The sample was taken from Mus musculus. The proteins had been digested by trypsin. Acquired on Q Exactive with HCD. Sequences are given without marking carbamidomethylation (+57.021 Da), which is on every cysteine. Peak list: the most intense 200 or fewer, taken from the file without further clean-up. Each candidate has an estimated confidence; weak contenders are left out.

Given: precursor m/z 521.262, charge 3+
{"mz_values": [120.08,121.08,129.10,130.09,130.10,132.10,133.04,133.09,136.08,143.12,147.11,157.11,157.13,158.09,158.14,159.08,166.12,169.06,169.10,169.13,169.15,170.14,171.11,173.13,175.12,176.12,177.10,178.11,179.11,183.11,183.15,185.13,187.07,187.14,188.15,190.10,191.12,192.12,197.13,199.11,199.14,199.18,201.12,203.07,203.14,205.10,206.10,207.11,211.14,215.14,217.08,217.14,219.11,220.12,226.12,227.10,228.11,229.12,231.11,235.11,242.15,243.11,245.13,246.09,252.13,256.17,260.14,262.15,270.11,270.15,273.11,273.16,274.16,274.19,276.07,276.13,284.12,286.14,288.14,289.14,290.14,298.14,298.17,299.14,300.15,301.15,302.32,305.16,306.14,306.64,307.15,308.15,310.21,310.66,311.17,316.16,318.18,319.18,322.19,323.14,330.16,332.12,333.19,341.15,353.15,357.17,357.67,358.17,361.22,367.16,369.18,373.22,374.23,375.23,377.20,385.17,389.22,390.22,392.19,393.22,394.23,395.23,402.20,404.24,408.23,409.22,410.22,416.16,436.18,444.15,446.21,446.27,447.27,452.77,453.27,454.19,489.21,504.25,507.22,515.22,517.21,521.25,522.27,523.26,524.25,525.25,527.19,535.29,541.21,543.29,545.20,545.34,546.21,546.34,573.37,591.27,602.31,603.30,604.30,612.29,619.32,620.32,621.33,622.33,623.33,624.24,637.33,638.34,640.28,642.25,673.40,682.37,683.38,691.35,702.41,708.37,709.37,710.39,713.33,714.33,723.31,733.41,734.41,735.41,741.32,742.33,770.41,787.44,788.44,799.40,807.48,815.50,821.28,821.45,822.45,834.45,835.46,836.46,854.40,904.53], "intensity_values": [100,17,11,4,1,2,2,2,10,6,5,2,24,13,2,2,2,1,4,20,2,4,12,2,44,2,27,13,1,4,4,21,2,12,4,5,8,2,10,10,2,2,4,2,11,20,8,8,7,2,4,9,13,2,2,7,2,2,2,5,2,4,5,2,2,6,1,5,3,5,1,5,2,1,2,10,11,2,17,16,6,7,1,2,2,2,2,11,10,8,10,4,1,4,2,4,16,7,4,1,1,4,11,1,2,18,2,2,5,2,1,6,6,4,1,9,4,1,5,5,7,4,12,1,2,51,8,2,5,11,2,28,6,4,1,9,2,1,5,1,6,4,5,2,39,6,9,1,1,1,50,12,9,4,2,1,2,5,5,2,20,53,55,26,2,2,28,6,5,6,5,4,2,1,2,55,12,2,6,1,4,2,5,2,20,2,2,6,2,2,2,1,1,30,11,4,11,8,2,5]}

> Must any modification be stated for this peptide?
No, none to report.

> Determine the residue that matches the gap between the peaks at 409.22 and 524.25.
A residue mass of 115.03, that of aspartate (D), matches the observed gap of 115.03.

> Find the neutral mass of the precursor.
The m/z less the proton mass (1.00728), all multiplied by 3, is 1560.764 Da.

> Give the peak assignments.
120.08: imm(F) | 708.37: y6 | 409.22: y3 | 545.20: b5 | 175.12: y1 | 524.25: y4 | 821.45: y7 | 637.33: y5 | 169.13: internal PV-28 | 619.32: y5-18 | 741.32: b7 | 121.08: imm(F) iso1 | 158.09: y1-17 | 171.11: a2 | 709.37: y6 iso1 | 822.45: y7 iso1 | 305.16: y2-17 | 444.15: internal PADC | 284.12: internal PAD | 197.13: internal PV | 199.11: b2 | 385.17: b4 | 546.21: b5 iso1 | 527.19: b5-18 | 410.22: y3 iso1 | 207.11: internal SF-28 | 713.33: a7 | 642.25: b6 | 525.25: y4 iso1 | 517.21: a5 | 638.34: y5 iso1 | 235.11: internal SF | 507.22: y4-17 | 640.28: internal PADCPV | 270.15: b3 | 392.19: y3-17 | 201.12: internal ID-28 | 170.14: internal PV-28 iso1 | 322.19: y2 | 723.31: b7-18 | 169.10: internal PA | 252.13: b3-18 | 300.15: internal AID | 242.15: a3 | 176.12: y1 iso1 | 229.12: internal ID | 624.24: b6-18 | 203.07: internal DS | 157.11: y1-18 | 276.07: internal DC | 133.04: imm(C(cam)) | 854.40: b8 | 187.07: internal AD | 159.08: internal AD-28 | 541.21: internal PADCP | 714.33: a7 iso1

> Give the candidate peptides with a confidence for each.
TPADCPVIAIDSFR (0.99)
Further peaks fit a co-eluting peptide: LAAVDATMNQVLASR (3+), giving 185.13: b2 | 256.17: b3 | 262.15: y2 | 333.19: y3 | 446.27: y4 | 545.34: y5 | 673.40: y6 | 787.44: y7